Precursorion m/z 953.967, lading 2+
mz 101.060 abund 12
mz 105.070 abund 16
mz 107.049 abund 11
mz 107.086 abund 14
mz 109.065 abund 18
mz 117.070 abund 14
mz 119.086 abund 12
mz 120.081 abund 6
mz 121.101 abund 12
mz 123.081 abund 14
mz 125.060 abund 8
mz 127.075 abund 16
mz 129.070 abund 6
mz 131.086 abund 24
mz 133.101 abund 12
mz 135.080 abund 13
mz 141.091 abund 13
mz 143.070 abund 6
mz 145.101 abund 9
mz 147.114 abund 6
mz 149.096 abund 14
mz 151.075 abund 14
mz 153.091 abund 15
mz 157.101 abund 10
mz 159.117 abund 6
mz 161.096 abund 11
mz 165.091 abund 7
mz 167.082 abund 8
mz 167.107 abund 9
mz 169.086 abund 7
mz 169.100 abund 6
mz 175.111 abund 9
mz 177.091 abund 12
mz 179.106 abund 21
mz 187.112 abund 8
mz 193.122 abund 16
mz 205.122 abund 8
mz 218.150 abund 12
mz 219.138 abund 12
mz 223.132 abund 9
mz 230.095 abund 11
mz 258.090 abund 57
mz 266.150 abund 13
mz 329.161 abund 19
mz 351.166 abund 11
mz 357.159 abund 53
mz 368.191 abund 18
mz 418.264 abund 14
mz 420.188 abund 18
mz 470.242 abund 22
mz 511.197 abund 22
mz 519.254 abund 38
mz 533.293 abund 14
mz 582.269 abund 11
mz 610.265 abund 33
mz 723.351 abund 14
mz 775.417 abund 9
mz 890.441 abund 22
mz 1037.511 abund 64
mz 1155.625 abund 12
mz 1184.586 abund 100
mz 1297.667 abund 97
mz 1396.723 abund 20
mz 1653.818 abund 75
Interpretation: [Gln->pyro-Glu]-QAAPC[Carbamidomethyl]VLFFDELDSIAK, probability 99%
Molecular formula: C87H131N19O27S; Cleavages seen: 12 of 16; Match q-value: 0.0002; Measured neutral mass: 1905.919 Da; Order taken from the database: Q1-A3, E11-L12, S14-I15
Marked peaks:
m/z 147.114: y1
m/z 218.150: y2
m/z 418.264: y4
m/z 533.293: y5
m/z 775.417: y7
m/z 890.441: y8
m/z 1037.511: y9
m/z 519.254: y9^2
m/z 1184.586: y10
m/z 1297.667: y11
m/z 1396.723: y12
m/z 1653.818: y14
m/z 351.166: b4
m/z 511.197: b5
m/z 610.265: b6
m/z 723.351: b7
m/z 582.269: a6
m/z 230.095: int(PC[Carbamidomethyl]-CO)
m/z 258.090: int(PC[Carbamidomethyl])
m/z 357.159: int(PC[Carbamidomethyl]V)
m/z 470.242: int(PC[Carbamidomethyl]VL)
m/z 120.081: immonium F

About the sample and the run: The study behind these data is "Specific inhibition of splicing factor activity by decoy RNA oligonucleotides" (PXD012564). Biological source: Homo sapiens. Experimental condition: strain: HEK293; material: nuclear extract; extract: biotinylated RNA oligonucleotide pull-down. Proteins were cut into peptides with trypsin. The mass spectrometer used for acquisition was Q Exactive. Multiply charged fragments may be listed at their singly charged m/z, since the data were charge-deconvoluted.